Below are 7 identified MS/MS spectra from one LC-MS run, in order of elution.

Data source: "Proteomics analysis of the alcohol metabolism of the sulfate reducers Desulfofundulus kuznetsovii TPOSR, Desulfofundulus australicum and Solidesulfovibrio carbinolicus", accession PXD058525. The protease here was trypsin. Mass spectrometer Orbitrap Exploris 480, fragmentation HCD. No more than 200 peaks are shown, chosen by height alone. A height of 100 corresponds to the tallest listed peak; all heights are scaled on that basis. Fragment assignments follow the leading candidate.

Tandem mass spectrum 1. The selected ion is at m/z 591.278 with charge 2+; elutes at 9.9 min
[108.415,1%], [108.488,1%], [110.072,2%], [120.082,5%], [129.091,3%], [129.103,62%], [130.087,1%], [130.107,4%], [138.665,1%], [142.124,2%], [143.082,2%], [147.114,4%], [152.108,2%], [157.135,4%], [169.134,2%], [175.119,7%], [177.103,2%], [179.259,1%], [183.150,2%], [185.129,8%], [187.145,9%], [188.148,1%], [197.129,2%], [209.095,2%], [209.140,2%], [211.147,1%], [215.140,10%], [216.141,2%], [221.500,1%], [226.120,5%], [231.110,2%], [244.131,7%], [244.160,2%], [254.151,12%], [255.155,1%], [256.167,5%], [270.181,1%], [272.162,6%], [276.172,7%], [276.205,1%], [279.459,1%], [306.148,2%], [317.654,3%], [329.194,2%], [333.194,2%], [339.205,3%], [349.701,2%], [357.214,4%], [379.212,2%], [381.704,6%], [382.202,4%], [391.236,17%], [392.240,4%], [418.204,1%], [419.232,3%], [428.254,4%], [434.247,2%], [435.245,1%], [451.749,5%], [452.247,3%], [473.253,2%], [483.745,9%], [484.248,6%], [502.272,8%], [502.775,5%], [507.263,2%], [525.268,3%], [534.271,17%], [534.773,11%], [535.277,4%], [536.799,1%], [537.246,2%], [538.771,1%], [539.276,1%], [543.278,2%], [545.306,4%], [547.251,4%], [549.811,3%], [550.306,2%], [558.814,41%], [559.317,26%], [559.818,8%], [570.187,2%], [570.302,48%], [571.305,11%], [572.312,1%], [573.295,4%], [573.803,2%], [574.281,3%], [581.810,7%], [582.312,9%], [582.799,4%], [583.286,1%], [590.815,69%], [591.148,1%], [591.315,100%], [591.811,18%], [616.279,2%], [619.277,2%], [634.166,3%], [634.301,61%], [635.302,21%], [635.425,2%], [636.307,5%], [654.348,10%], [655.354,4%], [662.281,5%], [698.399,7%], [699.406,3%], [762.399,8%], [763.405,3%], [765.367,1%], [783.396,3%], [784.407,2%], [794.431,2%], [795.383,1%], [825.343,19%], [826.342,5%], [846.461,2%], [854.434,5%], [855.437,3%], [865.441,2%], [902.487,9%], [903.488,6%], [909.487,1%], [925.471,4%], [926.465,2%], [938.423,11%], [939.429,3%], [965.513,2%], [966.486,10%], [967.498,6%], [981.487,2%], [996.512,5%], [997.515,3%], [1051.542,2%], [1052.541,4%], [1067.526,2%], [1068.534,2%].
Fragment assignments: y(1) 175.119; b(2)-H2O 226.120; b(2) 244.131; b(3)-H2O 339.205; b(3) 357.214; y(4) 418.204; b(4)-H2O 502.272; y(5) 547.251; y(6) 662.281; y(7) 825.343; y(7) iso1 826.342; y(8) 938.423; y(8) iso1 939.429
Interpretation: DKIYDEAGDR, probability 0.90
Mods: none | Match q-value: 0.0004 | Precursor neutral mass: 1180.541 Da
Probable co-eluting peptide: LTGFKPGM[Oxidation]SAR (2+), giving b(2) 215.140; b(3) 272.162; b(4) 419.232; y(5) 537.246; y(6) 634.301; y(7) 762.399; y(9) 966.486

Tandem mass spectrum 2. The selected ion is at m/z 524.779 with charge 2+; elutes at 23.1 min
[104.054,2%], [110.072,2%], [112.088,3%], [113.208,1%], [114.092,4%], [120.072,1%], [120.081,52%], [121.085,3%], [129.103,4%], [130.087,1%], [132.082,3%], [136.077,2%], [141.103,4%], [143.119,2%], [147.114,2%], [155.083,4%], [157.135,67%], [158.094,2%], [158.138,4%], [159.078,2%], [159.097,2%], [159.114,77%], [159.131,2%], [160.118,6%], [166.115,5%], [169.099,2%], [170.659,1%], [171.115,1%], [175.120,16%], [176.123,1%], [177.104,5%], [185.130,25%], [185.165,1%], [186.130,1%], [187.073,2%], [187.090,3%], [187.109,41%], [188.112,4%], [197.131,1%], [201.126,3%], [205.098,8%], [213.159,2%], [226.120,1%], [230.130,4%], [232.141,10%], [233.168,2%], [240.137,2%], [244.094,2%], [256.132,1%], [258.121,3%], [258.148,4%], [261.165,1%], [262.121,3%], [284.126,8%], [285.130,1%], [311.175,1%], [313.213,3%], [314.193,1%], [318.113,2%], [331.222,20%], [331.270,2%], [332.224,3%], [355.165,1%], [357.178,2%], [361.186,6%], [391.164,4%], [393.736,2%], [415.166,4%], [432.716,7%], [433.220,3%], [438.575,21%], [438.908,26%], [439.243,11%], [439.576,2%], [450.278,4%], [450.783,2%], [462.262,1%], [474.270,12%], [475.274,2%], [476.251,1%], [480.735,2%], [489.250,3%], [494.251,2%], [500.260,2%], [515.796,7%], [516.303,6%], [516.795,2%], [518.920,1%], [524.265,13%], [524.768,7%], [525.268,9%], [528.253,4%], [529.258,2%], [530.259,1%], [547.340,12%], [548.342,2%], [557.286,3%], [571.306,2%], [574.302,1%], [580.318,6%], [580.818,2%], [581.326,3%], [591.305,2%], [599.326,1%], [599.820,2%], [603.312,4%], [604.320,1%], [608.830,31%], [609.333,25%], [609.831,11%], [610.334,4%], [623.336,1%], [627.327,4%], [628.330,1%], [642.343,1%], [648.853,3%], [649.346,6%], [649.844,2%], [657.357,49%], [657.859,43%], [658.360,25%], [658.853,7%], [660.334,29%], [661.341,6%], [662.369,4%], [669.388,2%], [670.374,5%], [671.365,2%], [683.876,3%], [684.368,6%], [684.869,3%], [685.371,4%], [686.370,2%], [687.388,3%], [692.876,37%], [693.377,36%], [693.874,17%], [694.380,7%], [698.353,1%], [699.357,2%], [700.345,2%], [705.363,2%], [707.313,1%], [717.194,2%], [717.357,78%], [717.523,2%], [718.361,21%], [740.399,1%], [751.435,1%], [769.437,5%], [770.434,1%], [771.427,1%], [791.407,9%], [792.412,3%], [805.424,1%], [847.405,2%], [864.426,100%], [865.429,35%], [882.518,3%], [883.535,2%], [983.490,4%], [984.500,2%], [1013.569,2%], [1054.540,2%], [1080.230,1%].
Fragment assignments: imm. R-NH3 112.088; imm. F 120.081; imm. F iso1 121.085; a(2) 157.135; y(1)-NH3 158.094; a(2) iso1 158.138; internal GE-CO 159.078; y(1) 175.120; y(1) iso1 176.123; internal FG-CO 177.104; b(2) 185.130; internal GE 187.073; internal FG 205.098; y(2) 232.141; internal GGE 244.094; internal FGG 262.121; internal GGEI 357.178; y(3) 361.186; internal FGGE 391.164; y(8)(2+) 432.716; y(8)(2+) iso1 433.220; y(4) 474.270; y(4) iso1 475.274; y(5) 603.312; y(5) iso1 604.320; y(6) 660.334; y(6) iso1 661.341; y(7) 717.357; y(7) iso1 718.361; y(8)-NH3 847.405; y(8) 864.426; y(8) iso1 865.429
Interpretation: AIFGGEIEGR, probability 0.99
Mods: none | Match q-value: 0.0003 | Precursor neutral mass: 1047.543 Da

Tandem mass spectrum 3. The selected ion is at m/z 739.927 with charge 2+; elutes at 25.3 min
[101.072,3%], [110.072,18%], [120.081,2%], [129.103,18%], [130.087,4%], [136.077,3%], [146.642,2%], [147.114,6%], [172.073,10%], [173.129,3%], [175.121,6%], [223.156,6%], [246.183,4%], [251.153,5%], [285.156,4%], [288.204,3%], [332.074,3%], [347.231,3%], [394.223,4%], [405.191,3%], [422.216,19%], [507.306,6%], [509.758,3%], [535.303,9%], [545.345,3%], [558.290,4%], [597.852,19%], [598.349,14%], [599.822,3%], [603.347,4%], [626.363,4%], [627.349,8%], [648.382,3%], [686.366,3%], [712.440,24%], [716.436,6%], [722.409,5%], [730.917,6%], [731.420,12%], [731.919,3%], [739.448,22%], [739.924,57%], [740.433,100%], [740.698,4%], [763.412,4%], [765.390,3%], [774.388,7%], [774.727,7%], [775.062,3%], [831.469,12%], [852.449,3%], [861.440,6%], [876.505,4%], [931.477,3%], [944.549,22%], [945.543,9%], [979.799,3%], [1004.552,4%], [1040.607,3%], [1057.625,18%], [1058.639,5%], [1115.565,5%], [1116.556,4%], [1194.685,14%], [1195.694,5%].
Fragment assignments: imm. Q 101.072; imm. H 110.072; y(1)-H2O 129.103; y(1)-NH3 130.087; y(1) 147.114; b(2) 172.073; internal IH-CO 223.156; y(2) 246.183; internal IH 251.153; b(3) 285.156; y(3) 347.231; a(4) 394.223; b(4)-NH3 405.191; b(4) 422.216; a(5) 507.306; b(5) 535.303; b(10)-NH3(2+) 558.290; y(10)(2+) 597.852; y(10)(2+) iso1 598.349; y(5) 603.347; b(6) 648.382; y(6) 716.436; parent-H2O(2+) 730.917; parent-NH3(2+) 731.420; parent-NH3(2+) iso1 731.919; parent(2+) 739.924; parent(2+) iso1 740.433; b(7) 763.412; y(7) 831.469; b(8) 876.505; y(8) 944.549; b(9) 1004.552; y(9)-NH3 1040.607; y(9) 1057.625; y(10) 1194.685; y(10) iso1 1195.694
Interpretation: NGIHIIDLQQTVK, probability 0.99
Mods: none | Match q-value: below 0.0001 | Precursor neutral mass: 1477.839 Da

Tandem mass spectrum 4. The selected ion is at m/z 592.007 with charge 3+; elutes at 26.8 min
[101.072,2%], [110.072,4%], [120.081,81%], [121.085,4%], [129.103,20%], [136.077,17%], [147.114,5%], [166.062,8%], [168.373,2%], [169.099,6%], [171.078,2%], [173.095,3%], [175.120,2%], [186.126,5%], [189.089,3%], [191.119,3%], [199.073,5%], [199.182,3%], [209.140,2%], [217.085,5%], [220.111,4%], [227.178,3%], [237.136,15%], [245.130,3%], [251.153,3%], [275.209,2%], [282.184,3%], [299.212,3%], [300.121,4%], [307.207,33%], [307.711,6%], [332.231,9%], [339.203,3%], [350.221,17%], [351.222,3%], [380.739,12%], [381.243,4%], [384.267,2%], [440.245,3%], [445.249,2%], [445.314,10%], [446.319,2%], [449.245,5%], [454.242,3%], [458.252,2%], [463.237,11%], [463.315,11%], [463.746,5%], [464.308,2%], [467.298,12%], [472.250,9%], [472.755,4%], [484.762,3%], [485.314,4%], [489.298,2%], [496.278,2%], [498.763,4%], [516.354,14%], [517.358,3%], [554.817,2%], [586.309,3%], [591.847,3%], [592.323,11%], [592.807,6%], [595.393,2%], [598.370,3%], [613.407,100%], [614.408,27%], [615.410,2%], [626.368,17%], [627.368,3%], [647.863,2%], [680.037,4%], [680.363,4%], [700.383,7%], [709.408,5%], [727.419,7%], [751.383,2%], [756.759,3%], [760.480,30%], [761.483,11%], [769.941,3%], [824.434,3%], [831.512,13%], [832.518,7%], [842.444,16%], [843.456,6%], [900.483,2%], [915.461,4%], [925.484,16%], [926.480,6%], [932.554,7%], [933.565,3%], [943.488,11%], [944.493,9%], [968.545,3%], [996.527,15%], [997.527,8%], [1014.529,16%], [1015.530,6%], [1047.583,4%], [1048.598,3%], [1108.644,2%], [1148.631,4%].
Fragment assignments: imm. H 110.072; imm. F 120.081; imm. F iso1 121.085; y(1)-H2O 129.103; imm. Y 136.077; y(1) 147.114; internal PA 169.099; internal TA 173.095; internal GK 186.126; internal TD-CO 189.089; internal TD-H2O 199.073; internal LL-CO 199.182; a(2) 209.140; internal TD 217.085; internal LL 227.178; b(2) 237.136; internal FP 245.130; internal HL 251.153; y(2) 275.209; internal PAL 282.184; y(6)(2+) 307.207; y(6)(2+) iso1 307.711; y(3) 332.231; internal PALG 339.203; b(3) 350.221; b(3) iso1 351.222; y(7)(2+) 380.739; y(7)(2+) iso1 381.243; y(4) 445.314; y(4) iso1 446.319; b(8)-H2O(2+) 463.237; internal PALGK 467.298; b(8)(2+) 472.250; b(8)(2+) iso1 472.755; b(9)-H2O(2+) 498.763; y(5) 516.354; y(5) iso1 517.358; a(5) 598.370; y(6) 613.407; y(6) iso1 614.408; y(6) iso2 615.410; b(5) 626.368; b(5) iso1 627.368; b(6)-H2O 709.408; b(6) 727.419; y(7) 760.480; y(7) iso1 761.483; b(7)-H2O 824.434; y(8) 831.512; y(8) iso1 832.518; b(7) 842.444; b(8)-H2O 925.484; b(8)-H2O iso1 926.480; y(9) 932.554; y(9) iso1 933.565; b(8) 943.488; b(8) iso1 944.493; b(9)-H2O 996.527; b(9)-H2O iso1 997.527; b(9) 1014.529; b(9) iso1 1015.530; y(10) 1047.583; y(11) 1148.631
Interpretation: VHLLYTDTAFPALGKK, probability 0.99
Mods: none | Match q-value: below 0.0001 | Precursor neutral mass: 1772.999 Da

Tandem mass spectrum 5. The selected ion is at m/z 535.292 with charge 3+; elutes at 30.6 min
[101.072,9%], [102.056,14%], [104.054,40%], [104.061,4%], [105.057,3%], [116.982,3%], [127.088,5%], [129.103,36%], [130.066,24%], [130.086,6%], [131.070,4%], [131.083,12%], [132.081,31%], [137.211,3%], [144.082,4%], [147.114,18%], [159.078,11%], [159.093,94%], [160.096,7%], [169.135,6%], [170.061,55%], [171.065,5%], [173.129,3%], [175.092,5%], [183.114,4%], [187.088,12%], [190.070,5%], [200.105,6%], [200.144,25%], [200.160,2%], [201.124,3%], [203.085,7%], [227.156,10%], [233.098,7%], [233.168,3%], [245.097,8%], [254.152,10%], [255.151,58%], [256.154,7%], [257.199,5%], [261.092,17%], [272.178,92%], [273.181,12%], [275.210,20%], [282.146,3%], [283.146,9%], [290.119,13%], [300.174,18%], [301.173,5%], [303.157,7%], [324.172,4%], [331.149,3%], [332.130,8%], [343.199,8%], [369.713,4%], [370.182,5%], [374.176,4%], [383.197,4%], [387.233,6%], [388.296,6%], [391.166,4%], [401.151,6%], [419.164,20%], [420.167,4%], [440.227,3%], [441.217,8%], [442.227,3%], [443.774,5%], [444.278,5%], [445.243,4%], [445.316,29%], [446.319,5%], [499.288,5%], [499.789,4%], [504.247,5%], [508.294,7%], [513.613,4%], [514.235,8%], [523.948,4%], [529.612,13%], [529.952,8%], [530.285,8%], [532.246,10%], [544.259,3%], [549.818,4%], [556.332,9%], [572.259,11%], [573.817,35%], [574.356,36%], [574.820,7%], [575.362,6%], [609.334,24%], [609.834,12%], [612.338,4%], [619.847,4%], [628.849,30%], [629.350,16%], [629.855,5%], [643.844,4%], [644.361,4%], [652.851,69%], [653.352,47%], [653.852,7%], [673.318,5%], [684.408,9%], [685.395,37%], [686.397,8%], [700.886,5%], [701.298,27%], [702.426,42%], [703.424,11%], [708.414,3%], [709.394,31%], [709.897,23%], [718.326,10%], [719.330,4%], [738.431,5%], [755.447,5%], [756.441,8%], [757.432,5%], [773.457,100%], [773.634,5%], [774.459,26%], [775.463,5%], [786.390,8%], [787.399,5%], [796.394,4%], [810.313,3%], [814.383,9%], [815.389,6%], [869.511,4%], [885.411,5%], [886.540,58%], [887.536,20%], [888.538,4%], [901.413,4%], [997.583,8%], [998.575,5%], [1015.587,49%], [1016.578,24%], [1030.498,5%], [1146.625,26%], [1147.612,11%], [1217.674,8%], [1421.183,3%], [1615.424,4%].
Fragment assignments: imm. Q 101.072; imm. E 102.056; imm. M 104.054; imm. M iso1 105.057; y(1)-H2O 129.103; y(1)-NH3 130.086; internal SA-CO 131.083; y(1) 147.114; internal SA 159.078; imm. W 159.093; imm. W iso1 160.096; internal LS-CO 173.129; internal AM-CO 175.092; internal LS-H2O 183.114; internal AQ 200.105; internal LS 201.124; internal AM 203.085; internal ME-CO 233.098; y(2)-H2O 257.199; internal ME 261.092; a(2) 272.178; a(2) iso1 273.181; y(2) 275.210; internal SAM 290.119; b(2) 300.174; internal AME 332.130; y(6)-NH3(2+) 343.199; internal MEL 374.176; y(7)(2+) 387.233; y(3) 388.296; internal SAME 419.164; internal SAME iso1 420.167; b(4)-H2O 440.227; y(8)(2+) 443.774; y(8)(2+) iso1 444.278; y(4) 445.316; y(4) iso1 446.319; y(9)-H2O(2+) 499.288; y(9)-H2O(2+) iso1 499.789; y(9)(2+) 508.294; parent-NH3(3+) 529.612; parent-NH3(3+) iso1 529.952; parent-NH3(3+) iso2 530.285; y(10)(2+) 573.817; y(5) 574.356; y(5) iso1 575.362; y(11)(2+) 609.334; y(11)(2+) iso1 609.834; y(12)-H2O(2+) 643.844; y(12)(2+) 652.851; y(12)(2+) iso1 653.352; y(12)(2+) iso2 653.852; y(6)-H2O 684.408; y(6)-NH3 685.395; y(6)-NH3 iso1 686.397; y(13)-NH3(2+) 700.886; y(6) 702.426; y(6) iso1 703.424; y(13)(2+) 709.394; y(13)(2+) iso1 709.897; b(6) 718.326; b(6) iso1 719.330; y(7)-H2O 755.447; y(7) 773.457; y(7) iso1 774.459; y(7) iso2 775.463; y(8)-NH3 869.511; y(8) 886.540; y(8) iso1 887.536; y(8) iso2 888.538; y(9)-H2O 997.583; y(9) 1015.587; b(9) 1030.498; y(10) 1146.625; y(11) 1217.674
Interpretation: WLSAMELAQEGLKK, probability 0.99
Mods: none | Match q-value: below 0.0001 | Precursor neutral mass: 1602.854 Da

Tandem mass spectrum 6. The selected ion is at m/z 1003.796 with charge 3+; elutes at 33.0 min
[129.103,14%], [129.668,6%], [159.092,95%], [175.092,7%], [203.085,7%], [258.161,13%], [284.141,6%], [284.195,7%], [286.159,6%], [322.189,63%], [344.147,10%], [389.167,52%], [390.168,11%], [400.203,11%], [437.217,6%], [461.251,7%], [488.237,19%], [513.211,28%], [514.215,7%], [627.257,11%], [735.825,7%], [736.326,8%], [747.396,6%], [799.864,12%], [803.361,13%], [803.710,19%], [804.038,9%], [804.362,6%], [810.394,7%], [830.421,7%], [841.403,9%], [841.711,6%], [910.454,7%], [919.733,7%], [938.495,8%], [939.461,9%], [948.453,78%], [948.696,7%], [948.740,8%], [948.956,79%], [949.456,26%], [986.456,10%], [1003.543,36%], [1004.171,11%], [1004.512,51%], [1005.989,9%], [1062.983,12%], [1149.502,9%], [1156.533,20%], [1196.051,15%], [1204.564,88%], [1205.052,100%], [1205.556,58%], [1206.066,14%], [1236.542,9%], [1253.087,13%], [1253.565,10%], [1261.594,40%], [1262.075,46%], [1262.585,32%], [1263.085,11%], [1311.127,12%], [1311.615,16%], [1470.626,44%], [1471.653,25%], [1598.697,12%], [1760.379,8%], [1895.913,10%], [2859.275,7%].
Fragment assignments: imm. W 159.092; a(2) 175.092; b(2) 203.085; internal WV-CO 258.161; internal PW 284.141; internal WV 286.159; y(2) 322.189; b(3) 389.167; b(3) iso1 390.168; internal WVN 400.203; y(3) 437.217; b(4) 488.237; internal PWND 513.211; internal PWND iso1 514.215; y(12)(2+) 735.825; y(12)(2+) iso1 736.326; y(13)(2+) 799.864; b(14)-NH3(2+) 810.394; y(16)-H2O(2+) 939.461; y(16)(2+) 948.453; y(16)(2+) iso1 948.956; y(16)(2+) iso2 949.456; y(17)(2+) 1005.989; y(18)(2+) 1062.983; y(9) 1149.502; b(20)-NH3(2+) 1156.533; y(20)-NH3(2+) 1196.051; y(20)(2+) 1204.564; y(10) 1236.542; y(21)-NH3(2+) 1253.087; y(21)(2+) 1261.594; y(22)(2+) 1311.127; y(12) 1470.626; y(13) 1598.697; y(16) 1895.913
Interpretation: AMWVNPWNDPSIKPHSYAAYEDDFR, probability 0.90
Mods: none | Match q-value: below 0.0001 | Precursor neutral mass: 3008.366 Da

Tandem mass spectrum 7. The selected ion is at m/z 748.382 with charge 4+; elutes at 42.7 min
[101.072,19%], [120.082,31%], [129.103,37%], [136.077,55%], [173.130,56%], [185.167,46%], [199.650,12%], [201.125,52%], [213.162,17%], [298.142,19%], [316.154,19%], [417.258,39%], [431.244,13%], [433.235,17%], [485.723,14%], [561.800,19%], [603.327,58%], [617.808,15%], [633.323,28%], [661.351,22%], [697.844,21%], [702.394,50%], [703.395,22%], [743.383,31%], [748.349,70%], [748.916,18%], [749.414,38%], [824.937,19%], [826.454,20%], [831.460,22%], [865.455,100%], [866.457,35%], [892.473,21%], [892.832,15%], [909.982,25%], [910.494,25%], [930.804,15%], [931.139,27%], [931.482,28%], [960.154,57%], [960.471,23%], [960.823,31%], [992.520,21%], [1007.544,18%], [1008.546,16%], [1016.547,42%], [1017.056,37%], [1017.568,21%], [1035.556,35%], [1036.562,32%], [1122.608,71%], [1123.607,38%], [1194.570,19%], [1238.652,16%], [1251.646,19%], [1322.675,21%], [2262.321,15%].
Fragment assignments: imm. Q 101.072; imm. F 120.082; y(1)-H2O 129.103; imm. Y 136.077; a(2) 173.130; b(2) 201.125; b(3)-H2O 298.142; b(3) 316.154; y(3) 417.258; y(7)(2+) 433.235; y(10)(2+) 561.800; y(5) 603.327; y(12)(2+) 661.351; y(6) 702.394; y(6) iso1 703.395; y(7) 865.455; y(7) iso1 866.457; y(23)(3+) 892.473; y(24)(3+) 930.804; y(24)(3+) iso1 931.139; y(24)(3+) iso2 931.482; y(9) 1035.556; y(9) iso1 1036.562; y(10) 1122.608; y(10) iso1 1123.607
Interpretation: ISDAEFAQLRDFIYAQSGIYVADNRK, probability 0.90
Mods: none | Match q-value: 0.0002 | Precursor neutral mass: 2989.499 Da